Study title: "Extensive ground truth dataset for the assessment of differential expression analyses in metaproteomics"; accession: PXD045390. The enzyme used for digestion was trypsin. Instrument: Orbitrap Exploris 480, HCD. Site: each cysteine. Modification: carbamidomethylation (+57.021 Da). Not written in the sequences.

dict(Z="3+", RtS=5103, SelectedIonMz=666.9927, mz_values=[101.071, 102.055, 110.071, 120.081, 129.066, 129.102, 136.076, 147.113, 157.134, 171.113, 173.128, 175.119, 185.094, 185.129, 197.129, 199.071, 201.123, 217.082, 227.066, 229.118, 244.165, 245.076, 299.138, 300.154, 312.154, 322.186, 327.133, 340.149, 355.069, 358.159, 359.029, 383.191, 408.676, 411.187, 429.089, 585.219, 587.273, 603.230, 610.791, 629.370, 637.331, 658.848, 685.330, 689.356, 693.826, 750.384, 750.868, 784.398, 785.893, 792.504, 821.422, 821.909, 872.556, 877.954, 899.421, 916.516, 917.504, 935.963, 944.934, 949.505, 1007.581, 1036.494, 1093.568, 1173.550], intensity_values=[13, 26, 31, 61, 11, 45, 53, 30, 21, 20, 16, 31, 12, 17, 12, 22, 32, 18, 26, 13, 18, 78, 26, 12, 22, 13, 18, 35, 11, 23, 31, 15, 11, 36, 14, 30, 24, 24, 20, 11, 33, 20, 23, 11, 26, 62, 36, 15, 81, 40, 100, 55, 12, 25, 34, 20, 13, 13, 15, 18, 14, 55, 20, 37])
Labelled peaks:
175.12,y1
685.33,y5
784.40,y6
899.42,y7
1036.49,y8
1173.55,y9
587.27,y9 2+
693.83,y11 2+
750.38,y12 2+
785.89,y13 2+
821.42,y14 2+
877.95,y15 2+
245.08,b2
358.16,b3
227.07,b2-H2O
340.15,b3-H2O
411.19,b4-H2O
102.06,a1
217.08,a2
157.13,internal LA-CO
185.13,internal LA
201.12,internal DL-CO
229.12,internal DL
300.15,internal DLA
110.07,imm(H)
120.08,imm(F)
Sequences that fit:
#1 EDLAALNVHHDVFFSER, probability 99%
Molecular formula: C89H131N25O28
Precursor mass error: -1.6 ppm
Intensity explained: 54%
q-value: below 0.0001
Observed mass: 1997.956 Da
Order taken from the database: E1-D2, N7-V8, F13-E16